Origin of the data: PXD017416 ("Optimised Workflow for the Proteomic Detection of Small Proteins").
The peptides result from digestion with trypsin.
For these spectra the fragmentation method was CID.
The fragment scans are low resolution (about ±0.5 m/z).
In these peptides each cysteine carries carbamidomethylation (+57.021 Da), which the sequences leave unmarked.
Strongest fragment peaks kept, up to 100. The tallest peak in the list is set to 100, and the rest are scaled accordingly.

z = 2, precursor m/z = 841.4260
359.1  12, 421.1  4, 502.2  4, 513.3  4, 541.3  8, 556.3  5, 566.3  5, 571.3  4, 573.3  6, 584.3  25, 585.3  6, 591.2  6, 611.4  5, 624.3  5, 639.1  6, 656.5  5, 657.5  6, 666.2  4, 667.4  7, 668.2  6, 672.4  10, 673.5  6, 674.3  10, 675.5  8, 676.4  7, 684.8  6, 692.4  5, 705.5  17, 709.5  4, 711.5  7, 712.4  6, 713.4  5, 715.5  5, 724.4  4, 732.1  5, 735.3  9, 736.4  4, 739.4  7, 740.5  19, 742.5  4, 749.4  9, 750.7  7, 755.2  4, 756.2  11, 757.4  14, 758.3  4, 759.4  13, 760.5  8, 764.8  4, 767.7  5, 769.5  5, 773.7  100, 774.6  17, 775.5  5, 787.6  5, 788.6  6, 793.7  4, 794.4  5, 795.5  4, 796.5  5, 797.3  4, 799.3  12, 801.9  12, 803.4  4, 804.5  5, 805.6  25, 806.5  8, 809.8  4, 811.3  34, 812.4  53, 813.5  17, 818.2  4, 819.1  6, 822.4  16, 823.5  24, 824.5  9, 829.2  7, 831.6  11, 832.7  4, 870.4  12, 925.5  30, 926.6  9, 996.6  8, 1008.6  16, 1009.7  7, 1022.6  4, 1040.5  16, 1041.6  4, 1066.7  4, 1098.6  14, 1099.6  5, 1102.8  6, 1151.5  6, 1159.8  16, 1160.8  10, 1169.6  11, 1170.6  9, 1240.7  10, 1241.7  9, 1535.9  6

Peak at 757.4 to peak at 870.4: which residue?
The peaks are 113.0 apart, matching leucine or isoleucine (L/I) with residue mass 113.1.

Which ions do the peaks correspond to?
359.1 y3 +PDK, 584.3 y5 +PK, 715.5 y6 +M, 812.4 y7 +P, 925.5 y8 +L, 1040.5 y9 +D, 1169.6 y10 +E, 1240.7 y11 +A, 684.8 y12++ +Q, 749.4 y13++ +E, 513.3 b5, 757.4 b7 +ED, 870.4 b8 +L, 1098.6 b10 +PM, 566.3 y5-H2O, 794.4 y7-H2O, 1022.6 y9-H2O, 1151.5 y10-H2O, 740.5 y13-H2O++, 624.3 b6-H2O, 758.3 b7 isotope, 813.5 y7 isotope, 926.6 y8 isotope, 1041.6 y9 isotope, 1099.6 b10 isotope, 1170.6 y10 isotope, 1241.7 y11 isotope

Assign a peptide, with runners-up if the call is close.
  ALEQAEDLPMPKPDK - 99%

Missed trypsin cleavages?
None present.

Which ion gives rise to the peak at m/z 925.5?
At m/z 925.5: y8, corresponding to the last 8 residues (LPMPKPDK), charge 1+.

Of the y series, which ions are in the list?
y3, y5, y6, y7, y8, y9, y10, y11, y12 and y13.

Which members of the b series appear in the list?
b5, b7, b8 and b10.